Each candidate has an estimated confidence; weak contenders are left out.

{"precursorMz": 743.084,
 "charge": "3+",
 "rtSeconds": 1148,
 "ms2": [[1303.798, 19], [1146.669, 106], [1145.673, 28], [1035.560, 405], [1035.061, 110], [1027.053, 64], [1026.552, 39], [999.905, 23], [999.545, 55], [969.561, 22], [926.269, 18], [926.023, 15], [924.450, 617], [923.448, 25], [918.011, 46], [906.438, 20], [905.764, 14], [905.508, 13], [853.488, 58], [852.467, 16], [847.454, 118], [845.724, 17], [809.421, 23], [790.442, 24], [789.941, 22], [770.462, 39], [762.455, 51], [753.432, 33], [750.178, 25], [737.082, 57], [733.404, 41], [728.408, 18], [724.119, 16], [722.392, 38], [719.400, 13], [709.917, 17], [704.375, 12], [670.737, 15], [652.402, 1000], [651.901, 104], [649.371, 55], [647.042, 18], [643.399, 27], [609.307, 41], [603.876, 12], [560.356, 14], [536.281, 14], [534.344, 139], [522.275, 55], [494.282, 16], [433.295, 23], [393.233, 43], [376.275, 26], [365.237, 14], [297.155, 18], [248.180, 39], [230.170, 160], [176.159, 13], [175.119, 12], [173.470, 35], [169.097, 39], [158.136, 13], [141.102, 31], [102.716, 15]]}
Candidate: [TMT6plex]-YESLSDPSK[TMT6plex]LDTGK[TMT6plex], 0.99
Matched intensity: 67%; Bonds covered: 13 of 13; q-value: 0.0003; Precursor neutral mass: 2226.230 Da
Assignments: 230.170 is tag ion; 365.237 is a(1); 376.275 is y(1); 393.233 is b(1); 433.295 is y(2); 494.282 is a(2); 522.275 is b(2); 534.344 is y(3); 560.356 is y(6)^2+; 603.876 is y(7)^2+; 609.307 is b(3); 643.399 is y(8)-H2O^2+; 649.371 is y(4); 652.402 is y(8)^2+; 704.375 is b(4)-H2O; 709.917 is y(9)^2+; 722.392 is b(4); 733.404 is b(9)^2+; 737.082 is prec-H2O^3+; 753.432 is y(10)^2+; 762.455 is y(5); 770.462 is int PSK[TMT6plex]LD; 789.941 is b(10)^2+; 790.442 is b(10)^2+ M+1; 809.421 is b(5); 847.454 is b(11)^2+; 853.488 is y(12)^2+; 906.438 is b(6)-H2O; 918.011 is y(13)^2+; 924.450 is b(6); 1303.798 is y(8)

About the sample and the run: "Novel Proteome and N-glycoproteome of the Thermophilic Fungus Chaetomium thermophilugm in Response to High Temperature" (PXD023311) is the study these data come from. This sample is of Thermochaetoides thermophila origin. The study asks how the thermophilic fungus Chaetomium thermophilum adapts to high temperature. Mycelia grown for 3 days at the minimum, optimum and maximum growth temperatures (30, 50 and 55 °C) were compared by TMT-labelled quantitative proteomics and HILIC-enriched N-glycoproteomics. Experimental condition: strain: CGMCC 3.17990; material: mycelium; medium: CCM medium; time: 3 days growth; temperature: 30, 50 and 55 °C mixed in one TMT set; fraction: 1. Cleaved with trypsin. The instrument in this experiment was Q Exactive Plus; ions were fragmented by HCD.